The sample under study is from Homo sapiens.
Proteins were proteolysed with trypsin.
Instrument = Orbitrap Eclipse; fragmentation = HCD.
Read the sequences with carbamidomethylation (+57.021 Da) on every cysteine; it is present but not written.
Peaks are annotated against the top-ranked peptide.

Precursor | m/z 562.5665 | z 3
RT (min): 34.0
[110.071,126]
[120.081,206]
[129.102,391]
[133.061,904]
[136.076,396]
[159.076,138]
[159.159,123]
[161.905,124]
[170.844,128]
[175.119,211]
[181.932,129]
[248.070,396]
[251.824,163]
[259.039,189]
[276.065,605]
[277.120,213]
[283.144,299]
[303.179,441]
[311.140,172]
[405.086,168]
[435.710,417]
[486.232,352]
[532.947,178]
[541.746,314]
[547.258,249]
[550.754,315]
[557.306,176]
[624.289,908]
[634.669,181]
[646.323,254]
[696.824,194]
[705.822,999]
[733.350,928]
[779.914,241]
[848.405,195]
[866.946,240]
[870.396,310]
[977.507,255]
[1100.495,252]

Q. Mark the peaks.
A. 175.119 (y1); 303.179 (y3); 646.323 (y6); 733.350 (y7); 435.710 (y8++); 486.232 (y9++); 1100.495 (y10); 550.754 (y10++); 624.289 (y11++); 705.822 (y12++); 276.065 (b2); 541.746 (y10-H2O++); 696.824 (y12-H2O++); 248.070 (a2); 277.120 (internal FE); 283.144 (internal YF-CO); 311.140 (internal YF); 110.071 (imm H); 120.081 (imm F); 136.076 (imm Y)

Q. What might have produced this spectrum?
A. DCYFETHSVEDAGR [confident]

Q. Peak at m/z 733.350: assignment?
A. Peak at m/z 733.350, assigned y7: the last 7 residues (SVEDAGR), charge 1+.

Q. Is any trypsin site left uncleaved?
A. There are none.